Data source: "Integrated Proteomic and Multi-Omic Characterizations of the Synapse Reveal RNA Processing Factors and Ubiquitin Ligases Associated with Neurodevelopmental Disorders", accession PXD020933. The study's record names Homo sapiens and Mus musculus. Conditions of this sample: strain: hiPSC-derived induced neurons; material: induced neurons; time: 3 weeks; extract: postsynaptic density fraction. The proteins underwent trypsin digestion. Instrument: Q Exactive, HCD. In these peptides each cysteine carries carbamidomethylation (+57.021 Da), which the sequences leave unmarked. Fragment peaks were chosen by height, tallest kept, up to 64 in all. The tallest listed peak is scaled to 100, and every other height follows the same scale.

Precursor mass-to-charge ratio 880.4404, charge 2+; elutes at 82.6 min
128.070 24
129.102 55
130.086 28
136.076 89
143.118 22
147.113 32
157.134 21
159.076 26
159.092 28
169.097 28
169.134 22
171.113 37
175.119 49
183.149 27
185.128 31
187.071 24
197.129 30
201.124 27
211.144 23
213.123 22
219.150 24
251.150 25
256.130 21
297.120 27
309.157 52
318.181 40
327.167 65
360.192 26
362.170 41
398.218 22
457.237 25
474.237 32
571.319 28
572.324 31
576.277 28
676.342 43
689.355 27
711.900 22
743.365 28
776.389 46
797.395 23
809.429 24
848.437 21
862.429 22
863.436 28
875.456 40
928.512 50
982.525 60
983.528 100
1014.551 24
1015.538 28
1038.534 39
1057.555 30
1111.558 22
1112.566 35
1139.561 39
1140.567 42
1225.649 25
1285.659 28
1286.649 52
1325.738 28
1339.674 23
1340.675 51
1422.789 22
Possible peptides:
1) [Delta:H(2)C(2)]-AASAFFTYVSLSQEGR | highly likely, 85%
Precursor mass error: +4.9 ppm | Bond coverage: 11 of 15 | From protein: Cytosolic acyl coenzyme A thioester hydrolase (ACOT7, O00154)
Fragment annotation:
- 136.076: immonium Y
- 169.097: b2
- 175.119: y1
- 256.130: b3
- 309.157: b4-H2O
- 327.167: b4
- 474.237: b5
- 576.277: y5
- 689.355: y6
- 776.389: y7
- 875.456: y8
- 1038.534: y9
- 1139.561: y10
- 1140.567: y10+i
- 1286.649: y11